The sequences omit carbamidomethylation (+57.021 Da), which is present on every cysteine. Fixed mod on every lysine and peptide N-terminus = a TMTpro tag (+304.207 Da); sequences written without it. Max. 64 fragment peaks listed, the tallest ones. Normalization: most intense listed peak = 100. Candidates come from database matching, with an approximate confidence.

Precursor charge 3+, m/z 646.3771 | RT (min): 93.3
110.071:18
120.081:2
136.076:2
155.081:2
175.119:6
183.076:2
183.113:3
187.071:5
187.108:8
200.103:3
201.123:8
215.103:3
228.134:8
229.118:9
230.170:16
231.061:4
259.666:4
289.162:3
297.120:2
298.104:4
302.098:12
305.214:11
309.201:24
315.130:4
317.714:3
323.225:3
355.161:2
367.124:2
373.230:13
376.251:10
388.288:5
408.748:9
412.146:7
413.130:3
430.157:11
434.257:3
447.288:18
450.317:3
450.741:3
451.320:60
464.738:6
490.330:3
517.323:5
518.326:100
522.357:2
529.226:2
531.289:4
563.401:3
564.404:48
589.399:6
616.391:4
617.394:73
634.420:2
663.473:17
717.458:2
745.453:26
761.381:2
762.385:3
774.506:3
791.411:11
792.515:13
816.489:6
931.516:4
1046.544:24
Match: AAAVQADDVEVLK 99%
PTMs: only the fixed ones
Monoisotopic mass: 1936.1126 Da
Matched intensity: 73%
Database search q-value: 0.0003
Organism: Homo sapiens
Precursor neutral mass: 1936.109 Da
Fragment matches: {"internal-AD": 187.07, "internal-DV-CO": 187.11, "internal-QA": 200.10, "internal-VE-CO": 201.12, "internal-DV": 215.10, "internal-VQ": 228.13, "internal-VE": 229.12, "internal-DD": 231.06, "internal-ADD": 302.10, "tag ion": 305.21, "internal-QAD": 315.13, "b1": 376.25, "internal-QADD": 430.16, "b2": 447.29, "y1": 451.32, "a3": 490.33, "b3": 518.33, "y2": 564.40, "a4": 589.40, "b4": 617.39, "y3": 663.47, "a5": 717.46, "b5": 745.45, "y4-H2O": 774.51, "y4": 792.52, "b6": 816.49, "b7": 931.52, "b8": 1046.54}

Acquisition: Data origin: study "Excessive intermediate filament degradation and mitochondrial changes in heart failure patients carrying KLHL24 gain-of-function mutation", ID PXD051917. The sample comes from Homo sapiens. For digestion, trypsin was used. Instrument: Orbitrap Exploris 480, HCD.